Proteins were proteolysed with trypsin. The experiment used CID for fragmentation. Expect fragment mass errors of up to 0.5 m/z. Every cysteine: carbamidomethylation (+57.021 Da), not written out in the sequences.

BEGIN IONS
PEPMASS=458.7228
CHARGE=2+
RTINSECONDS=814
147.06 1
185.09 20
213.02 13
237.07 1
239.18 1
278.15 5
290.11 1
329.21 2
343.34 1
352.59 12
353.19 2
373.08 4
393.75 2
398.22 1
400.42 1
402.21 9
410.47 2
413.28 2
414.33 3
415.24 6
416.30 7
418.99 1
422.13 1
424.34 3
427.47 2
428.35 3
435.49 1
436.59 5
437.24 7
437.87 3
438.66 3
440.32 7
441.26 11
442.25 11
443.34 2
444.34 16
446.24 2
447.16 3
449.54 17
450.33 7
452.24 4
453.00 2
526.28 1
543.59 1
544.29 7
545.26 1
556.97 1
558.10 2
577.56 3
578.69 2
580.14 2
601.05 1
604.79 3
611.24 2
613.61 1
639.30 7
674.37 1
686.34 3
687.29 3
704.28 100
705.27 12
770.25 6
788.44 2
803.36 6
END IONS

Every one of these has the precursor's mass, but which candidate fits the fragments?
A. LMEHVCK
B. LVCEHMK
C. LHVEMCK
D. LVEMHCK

The peptide is LVCEHMK (B). Matched b and y ion counts: 5 for A, 12 for B, 5 for C and 8 for D.

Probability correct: 0.99
Fragment annotation: 278.15 is y(2), 415.24 is y(3), 544.29 is y(4), 704.28 is y(5), 352.59 is y(5)²⁺, 803.36 is y(6), 402.21 is y(6)²⁺, 213.02 is b(2), 373.08 is b(3), 639.30 is b(5), 770.25 is b(6), 686.34 is y(5)-H2O, 185.09 is a(2), 449.54 is p-H2O²⁺, 545.26 is y(4) 13C, 705.27 is y(5) 13C